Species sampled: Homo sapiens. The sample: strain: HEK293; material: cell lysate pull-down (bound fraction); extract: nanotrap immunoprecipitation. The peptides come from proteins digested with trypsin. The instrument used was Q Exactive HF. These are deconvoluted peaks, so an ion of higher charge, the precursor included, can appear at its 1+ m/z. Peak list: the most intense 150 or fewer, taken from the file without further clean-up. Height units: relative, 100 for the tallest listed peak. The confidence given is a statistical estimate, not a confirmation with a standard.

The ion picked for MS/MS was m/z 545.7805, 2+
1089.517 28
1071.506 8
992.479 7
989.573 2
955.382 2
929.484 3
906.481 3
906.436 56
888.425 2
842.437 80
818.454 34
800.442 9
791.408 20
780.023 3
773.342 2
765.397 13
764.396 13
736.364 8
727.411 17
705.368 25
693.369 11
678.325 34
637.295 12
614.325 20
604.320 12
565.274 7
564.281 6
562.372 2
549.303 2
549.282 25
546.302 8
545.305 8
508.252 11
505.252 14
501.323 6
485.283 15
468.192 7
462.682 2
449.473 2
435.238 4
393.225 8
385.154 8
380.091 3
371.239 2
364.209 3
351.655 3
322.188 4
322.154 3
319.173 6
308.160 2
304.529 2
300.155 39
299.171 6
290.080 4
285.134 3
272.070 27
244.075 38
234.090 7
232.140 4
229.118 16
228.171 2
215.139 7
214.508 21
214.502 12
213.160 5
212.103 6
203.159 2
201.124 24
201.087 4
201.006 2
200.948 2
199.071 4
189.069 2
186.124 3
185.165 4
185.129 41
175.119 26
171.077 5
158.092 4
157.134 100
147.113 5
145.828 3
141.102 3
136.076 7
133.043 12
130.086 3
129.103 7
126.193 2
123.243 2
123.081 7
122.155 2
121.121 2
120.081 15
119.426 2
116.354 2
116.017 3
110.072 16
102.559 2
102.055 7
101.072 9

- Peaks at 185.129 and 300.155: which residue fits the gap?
  Observed difference: 115.026. Matching residue: aspartate (D). Residue mass: 115.027.

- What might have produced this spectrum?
  ALDLENIM[Oxidation]R
ID confidence: 99%
Also possible: none found

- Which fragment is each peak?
  E immonium 102.055; a2 157.134; y1-NH3 158.092; y1 175.119; b2 185.129; b3 300.155; y2 322.154; y3-CH4SO 371.239; y3 435.238; y4-CH4SO 485.283; y4 549.282; y5-CH4SO 614.325; y5 678.325; y6-CH4SO 727.411; y6 791.408; y7-CH4SO 842.437; y7-H2O 888.425; y7 906.436